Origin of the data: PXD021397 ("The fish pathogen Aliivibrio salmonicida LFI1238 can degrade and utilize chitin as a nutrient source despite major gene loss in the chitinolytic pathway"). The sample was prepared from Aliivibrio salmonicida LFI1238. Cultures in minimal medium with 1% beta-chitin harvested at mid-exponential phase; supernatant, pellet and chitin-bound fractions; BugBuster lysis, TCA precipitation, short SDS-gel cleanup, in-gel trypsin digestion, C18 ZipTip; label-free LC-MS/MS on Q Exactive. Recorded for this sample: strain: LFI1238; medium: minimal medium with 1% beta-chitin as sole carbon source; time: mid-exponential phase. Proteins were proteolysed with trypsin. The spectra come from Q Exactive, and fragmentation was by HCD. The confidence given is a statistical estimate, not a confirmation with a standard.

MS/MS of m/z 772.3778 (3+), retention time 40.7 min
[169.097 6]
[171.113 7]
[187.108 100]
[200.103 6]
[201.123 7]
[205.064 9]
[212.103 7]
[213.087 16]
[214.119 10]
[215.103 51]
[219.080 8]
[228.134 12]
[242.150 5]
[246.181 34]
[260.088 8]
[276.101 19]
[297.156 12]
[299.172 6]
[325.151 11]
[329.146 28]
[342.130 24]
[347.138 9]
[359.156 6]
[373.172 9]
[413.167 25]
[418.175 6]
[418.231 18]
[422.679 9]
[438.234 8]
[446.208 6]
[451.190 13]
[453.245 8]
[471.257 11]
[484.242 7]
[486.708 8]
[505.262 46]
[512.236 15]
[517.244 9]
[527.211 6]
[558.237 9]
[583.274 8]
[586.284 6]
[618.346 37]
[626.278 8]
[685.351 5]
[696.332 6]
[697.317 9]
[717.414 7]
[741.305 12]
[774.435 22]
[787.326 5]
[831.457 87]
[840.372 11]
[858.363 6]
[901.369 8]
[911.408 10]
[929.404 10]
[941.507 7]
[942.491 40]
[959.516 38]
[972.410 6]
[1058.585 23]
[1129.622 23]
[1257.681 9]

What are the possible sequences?
DVNPDEAVAM(ox)GAAVQGGVLSGDVK (99%)

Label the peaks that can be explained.
171.113 -> int. AV | 187.108 -> a2 | 200.103 -> int. GAA | 201.123 -> int. LS | 205.064 -> int. M(ox)G | 212.103 -> int. NP | 213.087 -> int. PD | 214.119 -> int. VN | 215.103 -> b2 | 219.080 -> int. AM(ox) | 228.134 -> int. VQ | 242.150 -> int. AVA | 246.181 -> y2 | 260.088 -> int. SGD | 276.101 -> int. AM(ox)G | 299.172 -> int. AVQ | 329.146 -> b3 | 342.130 -> int. PDE | 347.138 -> int. AM(ox)GA | 359.156 -> int. SGDV | 373.172 -> int. LSGD | 413.167 -> int. PDEA | 418.231 -> y4 | 471.257 -> y10-H2O++ | 505.262 -> y5 | 512.236 -> int. PDEAV | 583.274 -> int. PDEAVA | 618.346 -> y6 | 717.414 -> y7 | 741.305 -> b7 | 774.435 -> y8 | 831.457 -> y9 | 840.372 -> b8 | 911.408 -> b9 | 941.507 -> y10-H2O | 942.491 -> y10-NH3 | 959.516 -> y10 | 1058.585 -> y11 | 1129.622 -> y12 | 1257.681 -> y14

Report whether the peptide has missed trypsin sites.
Count: 0.

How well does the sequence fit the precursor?
The deviation from the calculated m/z of 772.3776 is +0.2 ppm.